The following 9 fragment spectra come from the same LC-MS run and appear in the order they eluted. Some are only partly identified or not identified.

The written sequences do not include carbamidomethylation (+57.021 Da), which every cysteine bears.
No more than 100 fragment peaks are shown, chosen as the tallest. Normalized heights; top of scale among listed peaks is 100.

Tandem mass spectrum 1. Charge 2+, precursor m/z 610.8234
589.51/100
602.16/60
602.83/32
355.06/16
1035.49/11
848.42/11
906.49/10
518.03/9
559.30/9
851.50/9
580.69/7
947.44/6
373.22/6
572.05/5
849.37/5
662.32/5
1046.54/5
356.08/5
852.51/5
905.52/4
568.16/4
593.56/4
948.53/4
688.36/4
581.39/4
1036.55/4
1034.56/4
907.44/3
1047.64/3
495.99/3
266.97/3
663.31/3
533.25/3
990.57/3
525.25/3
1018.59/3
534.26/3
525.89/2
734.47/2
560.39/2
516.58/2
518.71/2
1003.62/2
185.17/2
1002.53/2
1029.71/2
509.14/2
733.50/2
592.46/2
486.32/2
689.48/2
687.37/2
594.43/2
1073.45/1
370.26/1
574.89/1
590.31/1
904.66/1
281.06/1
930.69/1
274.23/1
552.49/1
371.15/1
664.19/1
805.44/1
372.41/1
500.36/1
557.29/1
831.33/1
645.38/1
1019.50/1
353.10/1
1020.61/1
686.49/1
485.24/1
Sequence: (+43.01)-GIRYEGEVVR (prob. 0.80)
Observed mass: 1219.632 Da
Matched peaks:
602.16	precursor-H2O 2+
848.42	b7
559.30	y5
851.50	y7
947.44	b8
373.22	y3
849.37	b7 isotope
662.32	b5
1046.54	b9
852.51	y7 isotope
948.53	b8 isotope
688.36	y6
1047.64	b9 isotope
533.25	b4
990.57	y8-NH3
1018.59	a9
560.39	y5 isotope
689.48	y6 isotope

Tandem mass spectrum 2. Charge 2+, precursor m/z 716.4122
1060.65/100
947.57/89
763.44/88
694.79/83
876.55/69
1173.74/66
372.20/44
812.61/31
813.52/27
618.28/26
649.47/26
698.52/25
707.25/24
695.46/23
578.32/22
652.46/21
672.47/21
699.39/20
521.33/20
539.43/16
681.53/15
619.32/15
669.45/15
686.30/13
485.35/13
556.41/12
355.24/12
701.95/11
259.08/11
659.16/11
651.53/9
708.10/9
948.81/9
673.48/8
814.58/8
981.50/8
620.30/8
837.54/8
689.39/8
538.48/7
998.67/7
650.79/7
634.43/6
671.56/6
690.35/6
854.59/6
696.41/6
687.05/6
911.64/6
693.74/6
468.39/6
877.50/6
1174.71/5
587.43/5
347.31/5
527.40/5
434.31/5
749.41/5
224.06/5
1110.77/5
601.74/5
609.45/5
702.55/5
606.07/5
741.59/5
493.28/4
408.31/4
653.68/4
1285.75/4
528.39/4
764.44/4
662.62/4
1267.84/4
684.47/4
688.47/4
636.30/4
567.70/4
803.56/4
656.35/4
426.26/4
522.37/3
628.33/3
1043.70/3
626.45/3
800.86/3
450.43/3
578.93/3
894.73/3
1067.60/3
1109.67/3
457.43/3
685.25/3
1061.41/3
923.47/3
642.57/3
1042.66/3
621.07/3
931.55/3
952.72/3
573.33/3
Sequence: SK(+43.01)IIAINAGSSSLK (prob. 0.65) or (+43.01)-SKIIAINAGSSSLK (prob. 0.20)
Protein match: Acetate kinase (ackA, P37877); Observed mass: 1430.810 Da
Matched peaks, taking the likeliest candidate:
1060.65	y11
947.57	y10
763.44	y8
876.55	y9
1173.74	y12
372.20	b3
649.47	y7
578.32	y6
652.46	b6-NH3
521.33	y5
539.43	b5-NH3
669.45	b6
485.35	b4
556.41	b5
355.24	b3-NH3
259.08	b2
651.53	b6-H2O
981.50	b10-NH3
837.54	b8-NH3
998.67	b10
854.59	b8
911.64	b9
468.39	b4-NH3
877.50	y9 isotope
1174.71	y12 isotope
347.31	y3
434.31	y4
1285.75	b13
764.44	y8 isotope
1267.84	b13-H2O
522.37	y5 isotope
1043.70	y11-NH3
1067.60	b11-H2O
457.43	a4
1042.66	y11-H2O

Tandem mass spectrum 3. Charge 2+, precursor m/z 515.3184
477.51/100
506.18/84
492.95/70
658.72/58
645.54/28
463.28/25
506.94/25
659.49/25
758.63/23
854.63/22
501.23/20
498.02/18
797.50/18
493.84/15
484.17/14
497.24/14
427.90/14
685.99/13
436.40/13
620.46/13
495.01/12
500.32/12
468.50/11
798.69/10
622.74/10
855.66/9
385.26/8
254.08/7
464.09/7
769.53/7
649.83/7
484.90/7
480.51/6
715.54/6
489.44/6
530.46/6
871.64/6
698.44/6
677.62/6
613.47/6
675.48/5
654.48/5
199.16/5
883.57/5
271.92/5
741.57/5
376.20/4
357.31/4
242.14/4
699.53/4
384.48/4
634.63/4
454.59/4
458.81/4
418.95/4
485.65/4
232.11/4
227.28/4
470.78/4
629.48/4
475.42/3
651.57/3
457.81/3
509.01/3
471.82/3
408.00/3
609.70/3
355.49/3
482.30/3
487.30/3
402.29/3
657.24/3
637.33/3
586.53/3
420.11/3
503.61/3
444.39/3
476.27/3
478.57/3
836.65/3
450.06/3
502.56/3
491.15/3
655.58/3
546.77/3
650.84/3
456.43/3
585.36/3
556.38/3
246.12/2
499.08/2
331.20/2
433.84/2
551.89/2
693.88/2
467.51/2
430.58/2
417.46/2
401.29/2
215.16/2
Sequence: GTLIDIK(+43.01)VK (prob. 0.85)
Chemical formula: C46H84N12O14; Protein match: Dihydrolipoyllysine-residue acetyltransferase component of acetoin cleaving system (acoC, O31550); Observed mass: 1028.622 Da; Order taken from the database: G1-T2, K7-V8
Matched peaks:
506.18	precursor-H2O 2+
645.54	y5
758.63	y6
854.63	y7-NH3
436.40	y7 2+
500.32	b5
855.66	y7-NH3 isotope
385.26	b4
530.46	y4
871.64	y7
613.47	b6
883.57	b8
417.46	y3

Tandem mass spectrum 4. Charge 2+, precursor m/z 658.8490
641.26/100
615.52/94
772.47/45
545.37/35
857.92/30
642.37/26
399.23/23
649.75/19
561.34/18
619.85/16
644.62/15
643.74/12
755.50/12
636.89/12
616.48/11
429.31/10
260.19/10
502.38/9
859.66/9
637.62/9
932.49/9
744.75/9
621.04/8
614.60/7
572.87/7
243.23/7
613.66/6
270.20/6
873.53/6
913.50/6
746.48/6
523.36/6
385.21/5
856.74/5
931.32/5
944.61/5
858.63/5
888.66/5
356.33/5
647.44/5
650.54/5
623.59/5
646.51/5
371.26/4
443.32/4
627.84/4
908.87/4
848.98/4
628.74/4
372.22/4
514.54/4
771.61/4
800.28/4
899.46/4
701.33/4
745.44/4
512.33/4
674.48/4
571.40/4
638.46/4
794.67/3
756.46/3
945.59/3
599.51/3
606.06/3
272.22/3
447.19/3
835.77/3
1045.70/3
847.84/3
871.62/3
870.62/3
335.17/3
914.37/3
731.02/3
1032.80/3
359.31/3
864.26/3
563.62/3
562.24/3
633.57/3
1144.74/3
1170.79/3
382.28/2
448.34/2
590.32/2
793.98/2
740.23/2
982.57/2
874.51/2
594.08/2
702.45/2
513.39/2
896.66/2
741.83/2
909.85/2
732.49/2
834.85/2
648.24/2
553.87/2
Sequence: (+43.01)-EVLCQVPISTK (prob. 0.90)
Chemical formula: C56H97N15O19S; Protein match: Malonate-semialdehyde dehydrogenase (iolA, P42412); Observed mass: 1315.683 Da; Order taken from the database: V6-I8, S9-K11
Matched peaks:
772.47	y7
545.37	y5 or b4
649.75	precursor-H2O 2+
644.62	y6
755.50	y7-NH3 or b6-NH3
932.49	y8
385.21	b3
272.22	b2
1045.70	y9
335.17	y3
1144.74	y10
982.57	b8

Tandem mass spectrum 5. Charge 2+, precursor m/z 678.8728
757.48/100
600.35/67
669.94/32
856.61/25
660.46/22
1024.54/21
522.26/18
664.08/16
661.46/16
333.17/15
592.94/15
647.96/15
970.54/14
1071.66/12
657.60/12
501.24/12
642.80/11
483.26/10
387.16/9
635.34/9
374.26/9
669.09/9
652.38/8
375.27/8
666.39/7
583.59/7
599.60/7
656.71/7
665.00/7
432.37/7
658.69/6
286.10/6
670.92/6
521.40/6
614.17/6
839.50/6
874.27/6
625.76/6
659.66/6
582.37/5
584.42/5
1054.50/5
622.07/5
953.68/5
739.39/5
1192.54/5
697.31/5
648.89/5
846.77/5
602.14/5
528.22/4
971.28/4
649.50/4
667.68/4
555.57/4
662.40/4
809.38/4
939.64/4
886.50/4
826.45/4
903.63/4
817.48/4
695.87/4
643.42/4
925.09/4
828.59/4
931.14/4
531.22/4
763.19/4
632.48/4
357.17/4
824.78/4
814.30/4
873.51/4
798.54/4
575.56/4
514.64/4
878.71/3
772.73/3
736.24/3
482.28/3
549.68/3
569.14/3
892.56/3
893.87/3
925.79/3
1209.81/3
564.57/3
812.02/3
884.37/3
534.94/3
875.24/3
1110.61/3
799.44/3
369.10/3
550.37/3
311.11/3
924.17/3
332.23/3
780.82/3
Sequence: (+43.01)-ELTNVPDIVSVK (prob. 0.85)
Chemical formula: C59H101N15O21; Protein match: D-3-phosphoglycerate dehydrogenase (serA, P35136); Observed mass: 1355.731 Da; Order taken from the database: D7-I8, S10-K12
Matched peaks:
757.48	y7
600.35	b5
669.94	precursor-H2O 2+
856.61	y8
660.46	y6
1024.54	b9
333.17	y3
592.94	y11 2+
970.54	y9
1071.66	y10
501.24	b4
483.26	b4-H2O
387.16	b3
432.37	y4
286.10	b2
839.50	y8-NH3
582.37	b5-H2O
1192.54	b11-H2O
697.31	b6
643.42	y6-NH3
369.10	b3-H2O

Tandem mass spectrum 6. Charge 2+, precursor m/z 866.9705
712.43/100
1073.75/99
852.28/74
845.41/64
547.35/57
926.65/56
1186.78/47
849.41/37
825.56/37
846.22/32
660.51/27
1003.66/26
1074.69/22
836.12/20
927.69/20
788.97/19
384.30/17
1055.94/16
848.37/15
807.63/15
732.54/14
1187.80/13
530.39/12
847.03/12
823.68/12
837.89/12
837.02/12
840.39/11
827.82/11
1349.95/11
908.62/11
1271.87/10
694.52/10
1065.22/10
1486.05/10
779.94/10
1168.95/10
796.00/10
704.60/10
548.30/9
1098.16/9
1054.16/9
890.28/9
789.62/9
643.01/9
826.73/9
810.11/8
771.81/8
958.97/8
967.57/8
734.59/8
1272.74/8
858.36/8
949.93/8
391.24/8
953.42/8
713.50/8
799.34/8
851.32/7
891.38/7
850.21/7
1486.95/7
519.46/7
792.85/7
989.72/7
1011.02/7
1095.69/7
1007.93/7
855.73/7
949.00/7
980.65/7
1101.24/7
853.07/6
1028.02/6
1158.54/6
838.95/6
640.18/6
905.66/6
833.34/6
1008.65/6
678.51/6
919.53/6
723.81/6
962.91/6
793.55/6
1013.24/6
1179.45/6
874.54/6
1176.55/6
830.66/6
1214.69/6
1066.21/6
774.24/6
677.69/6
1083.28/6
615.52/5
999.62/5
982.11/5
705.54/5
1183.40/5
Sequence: (+43.01)-LLNYLFTLPTHTEK (prob. 0.85)
Chemical formula: C81H125N19O23; Protein match: Uncharacterized protein YydD (yydD, Q45598); Observed mass: 1731.926 Da; Order taken from the database: T10-K14
Matched peaks:
712.43	y6
1073.75	y9
547.35	b4
926.65	y8
1186.78	y10
825.56	y7
660.51	b5
1003.66	b8-H2O
1074.69	y9 isotope
927.69	y8 isotope
788.97	y13 2+
384.30	b3
807.63	b6
732.54	y12 2+
1187.80	y10 isotope
530.39	b4-NH3
1349.95	y11
908.62	b7
694.52	y6-H2O
548.30	b4 isotope
789.62	b6-H2O
826.73	y7 isotope
858.36	precursor-H2O 2+
713.50	y6 isotope
519.46	a4
615.52	y5

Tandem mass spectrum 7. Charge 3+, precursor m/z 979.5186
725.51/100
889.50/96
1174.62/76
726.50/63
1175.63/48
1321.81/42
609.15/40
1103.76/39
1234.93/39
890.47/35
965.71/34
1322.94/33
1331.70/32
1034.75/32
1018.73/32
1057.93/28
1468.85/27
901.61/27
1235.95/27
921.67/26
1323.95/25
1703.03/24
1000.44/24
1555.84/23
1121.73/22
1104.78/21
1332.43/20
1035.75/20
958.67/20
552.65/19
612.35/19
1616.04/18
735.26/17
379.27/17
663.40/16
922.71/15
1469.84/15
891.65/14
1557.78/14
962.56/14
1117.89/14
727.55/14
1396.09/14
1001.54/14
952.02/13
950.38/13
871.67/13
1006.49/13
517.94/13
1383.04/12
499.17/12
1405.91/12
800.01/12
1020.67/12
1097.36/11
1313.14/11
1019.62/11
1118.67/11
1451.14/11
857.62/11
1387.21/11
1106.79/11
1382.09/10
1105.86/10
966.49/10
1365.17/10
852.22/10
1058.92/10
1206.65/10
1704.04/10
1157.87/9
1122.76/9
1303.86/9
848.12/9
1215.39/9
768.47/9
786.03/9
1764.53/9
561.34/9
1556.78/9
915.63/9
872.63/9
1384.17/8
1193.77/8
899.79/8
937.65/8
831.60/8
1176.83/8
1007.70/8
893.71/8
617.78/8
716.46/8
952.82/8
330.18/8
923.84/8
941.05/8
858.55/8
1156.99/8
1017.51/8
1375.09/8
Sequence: (+43.01)-LRGEILPVISLFSFFGVEPEGSKDEK (prob. 0.80)
Observed mass: 2935.534 Da
Matched peaks:
725.51	b6
889.50	y8
1174.62	y11
1175.63	y11 isotope
1321.81	y12
1103.76	b10-H2O
1234.93	b11
890.47	y8 isotope
1322.94	y12 isotope
1331.70	b24 2+
1034.75	b9
1018.73	y9
1468.85	y13
901.61	b16-H2O 2+
1235.95	b11 isotope
921.67	b8
1703.03	y15
1555.84	y14
1121.73	b10
1035.75	b9 isotope
1616.04	b14
735.26	b13 2+ or y13 2+
663.40	y6
922.71	b8 isotope
1469.84	y13 isotope
1396.09	b25 2+
952.02	y17 2+
517.94	b9 2+
1019.62	y9 isotope
1106.79	y20 2+
852.22	y15 2+
1704.04	y15 isotope
1122.76	b10 isotope
1556.78	y14 isotope
893.71	a8

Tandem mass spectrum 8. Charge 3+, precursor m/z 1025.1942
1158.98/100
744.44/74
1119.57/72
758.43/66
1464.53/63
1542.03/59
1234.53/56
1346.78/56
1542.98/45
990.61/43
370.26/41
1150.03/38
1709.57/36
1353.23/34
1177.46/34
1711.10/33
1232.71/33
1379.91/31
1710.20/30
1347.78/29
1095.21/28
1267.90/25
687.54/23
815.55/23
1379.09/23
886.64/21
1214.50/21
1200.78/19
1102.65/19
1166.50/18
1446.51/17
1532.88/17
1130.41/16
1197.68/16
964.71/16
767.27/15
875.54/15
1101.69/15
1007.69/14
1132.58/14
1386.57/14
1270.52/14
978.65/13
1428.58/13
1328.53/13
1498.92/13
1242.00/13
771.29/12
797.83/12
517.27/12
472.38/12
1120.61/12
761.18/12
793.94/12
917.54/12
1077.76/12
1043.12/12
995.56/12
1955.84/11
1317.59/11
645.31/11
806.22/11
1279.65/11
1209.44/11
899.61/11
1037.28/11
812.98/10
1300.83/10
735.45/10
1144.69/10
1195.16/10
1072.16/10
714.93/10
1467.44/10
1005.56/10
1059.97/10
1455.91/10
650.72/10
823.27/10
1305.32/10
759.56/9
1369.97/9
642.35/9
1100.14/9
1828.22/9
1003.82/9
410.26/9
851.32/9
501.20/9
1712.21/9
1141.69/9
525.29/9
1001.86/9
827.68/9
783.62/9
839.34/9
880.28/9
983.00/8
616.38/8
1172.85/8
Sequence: (+43.01)-NLVFQIGANATQQISVNIEDMGADALGIK (prob. 0.90)
Chemical formula: C132H217N37O45S; Protein match: Flagellin (hag, P02968); Observed mass: 3072.561 Da; Order taken from the database: N1-V3, Q5-I6, N9-Q12, Q13-I14, S15-V16, D24-I28
Matched peaks:
1158.98	y23 2+
744.44	y8
1119.57	y11
758.43	b6
1464.53	b28 2+
1542.03	b14
1346.78	y13
1542.98	b14 isotope
990.61	y10
370.26	b3
1232.71	y12
1347.78	y13 isotope
687.54	y7
815.55	b7
886.64	b8
1532.88	y15
1130.41	y22 2+
767.27	y15 2+
875.54	y9
517.27	b4
1120.61	y11 isotope
806.22	b15-H2O 2+
1300.83	b12
1144.69	a11
759.56	b6 isotope
1100.14	b20 2+
616.38	y6

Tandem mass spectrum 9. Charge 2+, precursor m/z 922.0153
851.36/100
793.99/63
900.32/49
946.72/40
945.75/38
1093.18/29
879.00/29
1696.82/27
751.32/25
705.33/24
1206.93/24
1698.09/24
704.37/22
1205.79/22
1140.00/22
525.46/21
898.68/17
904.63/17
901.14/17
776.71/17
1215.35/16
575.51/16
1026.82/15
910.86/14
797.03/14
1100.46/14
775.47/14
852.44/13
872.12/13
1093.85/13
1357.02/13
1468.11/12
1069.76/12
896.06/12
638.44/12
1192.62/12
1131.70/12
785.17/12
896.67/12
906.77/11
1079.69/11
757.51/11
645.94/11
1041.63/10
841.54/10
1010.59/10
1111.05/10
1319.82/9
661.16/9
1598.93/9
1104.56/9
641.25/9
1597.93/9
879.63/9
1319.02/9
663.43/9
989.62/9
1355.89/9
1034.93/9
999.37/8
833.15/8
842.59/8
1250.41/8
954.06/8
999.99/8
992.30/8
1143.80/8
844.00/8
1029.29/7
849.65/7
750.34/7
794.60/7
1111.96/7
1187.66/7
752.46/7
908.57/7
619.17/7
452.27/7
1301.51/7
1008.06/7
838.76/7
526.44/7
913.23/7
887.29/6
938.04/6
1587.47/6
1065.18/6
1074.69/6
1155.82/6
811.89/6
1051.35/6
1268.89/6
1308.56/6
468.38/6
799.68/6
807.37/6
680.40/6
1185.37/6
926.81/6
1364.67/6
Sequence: (+43.01)-VDPGLILFGLAESELVK (prob. 0.90)
Chemical formula: C85H139N19O26; Protein match: 5-oxoprolinase subunit A (pxpA, P42963); Observed mass: 1842.016 Da; Order taken from the database: D2-L5, L7-F8, G9-L10, E14-L15, V16-K17
Matched peaks:
851.36	y16 2+
945.75	y9
704.37	y6
1205.79	y11
525.46	b5
898.68	b8
575.51	y5
775.47	y7
638.44	b6
757.51	y7-H2O
1598.93	b15 isotope
1597.93	b15
1319.02	y12
1355.89	b13
526.44	b5 isotope
913.23	precursor-H2O 2+
1074.69	y10-H2O
1268.89	b12

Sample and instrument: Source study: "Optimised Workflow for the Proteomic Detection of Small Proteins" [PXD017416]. The biological source of the sample is Bacillus subtilis subsp. subtilis str. 168. Cleavage enzyme: trypsin. Peptides were fragmented with CID. Fragments were measured at unit resolution, so match them within 0.5 m/z.